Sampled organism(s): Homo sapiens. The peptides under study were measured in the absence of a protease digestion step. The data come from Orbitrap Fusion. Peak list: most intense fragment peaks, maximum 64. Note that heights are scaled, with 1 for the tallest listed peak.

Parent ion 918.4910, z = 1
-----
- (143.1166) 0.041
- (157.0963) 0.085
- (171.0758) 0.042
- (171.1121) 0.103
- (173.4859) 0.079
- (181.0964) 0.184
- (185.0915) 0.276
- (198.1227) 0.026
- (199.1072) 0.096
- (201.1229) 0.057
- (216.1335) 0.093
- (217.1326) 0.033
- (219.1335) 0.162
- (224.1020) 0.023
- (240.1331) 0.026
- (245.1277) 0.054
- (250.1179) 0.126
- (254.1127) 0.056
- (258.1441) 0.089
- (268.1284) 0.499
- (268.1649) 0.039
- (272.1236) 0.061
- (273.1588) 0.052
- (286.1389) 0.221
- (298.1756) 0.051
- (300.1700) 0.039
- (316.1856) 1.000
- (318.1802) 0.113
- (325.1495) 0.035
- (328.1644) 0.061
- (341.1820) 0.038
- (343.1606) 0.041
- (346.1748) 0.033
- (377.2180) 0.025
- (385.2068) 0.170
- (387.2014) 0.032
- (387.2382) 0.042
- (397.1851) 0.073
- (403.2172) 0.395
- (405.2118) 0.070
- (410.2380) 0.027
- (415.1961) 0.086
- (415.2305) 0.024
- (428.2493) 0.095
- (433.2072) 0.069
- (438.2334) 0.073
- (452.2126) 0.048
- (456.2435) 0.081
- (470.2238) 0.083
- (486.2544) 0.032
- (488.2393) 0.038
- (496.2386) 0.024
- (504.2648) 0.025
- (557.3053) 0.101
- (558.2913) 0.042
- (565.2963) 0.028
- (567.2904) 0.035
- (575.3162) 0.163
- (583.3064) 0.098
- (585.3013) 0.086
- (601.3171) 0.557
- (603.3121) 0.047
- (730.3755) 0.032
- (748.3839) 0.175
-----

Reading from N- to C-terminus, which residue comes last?
That is leucine or isoleucine (L/I).

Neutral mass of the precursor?
With 1.00728 as the proton mass, (m/z − 1.00728) × 1 = 917.484 Da.

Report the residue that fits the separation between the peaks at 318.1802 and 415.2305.
Between the peaks lies a gap of 97.0503, matching proline (P), for which the residue mass is 97.0528.

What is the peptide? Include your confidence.
GLFPTSPSL
Certainty: confident
Could also be: none

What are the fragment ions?
a(2): 143.1166
internal-SP-CO: 157.0963
b(2): 171.1121
internal-PT-H2O: 181.0964
internal-SP: 185.0915
internal-PT: 199.1072
y(2)-H2O: 201.1229
internal-FP-CO: 217.1326
y(2): 219.1335
internal-FP: 245.1277
internal-SPS-H2O: 254.1127
internal-PTS-H2O: 268.1284
internal-SPS: 272.1236
internal-PTS: 286.1389
y(3)-H2O: 298.1756
y(3): 316.1856
b(3): 318.1802
internal-FPT-H2O: 328.1644
internal-FPT: 346.1748
y(4)-H2O: 385.2068
a(4): 387.2382
y(4): 403.2172
b(4): 415.2305
internal-FPTS: 433.2072
internal-PTSPS: 470.2238
y(5)-H2O: 486.2544
y(5): 504.2648
a(6): 575.3162
y(6)-H2O: 583.3064
b(6)-H2O: 585.3013
y(6): 601.3171
b(6): 603.3121
y(7)-H2O: 730.3755
y(7): 748.3839

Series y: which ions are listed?
y2, y3, y4, y5, y6 and y7.

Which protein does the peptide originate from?
Transmembrane protein 201 (TMEM201, Q5SNT2), residues 395 to 403.

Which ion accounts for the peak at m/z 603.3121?
That's b(6) at m/z 603.3121, in other words the first 6 residues (GLFPTS), charge 1+.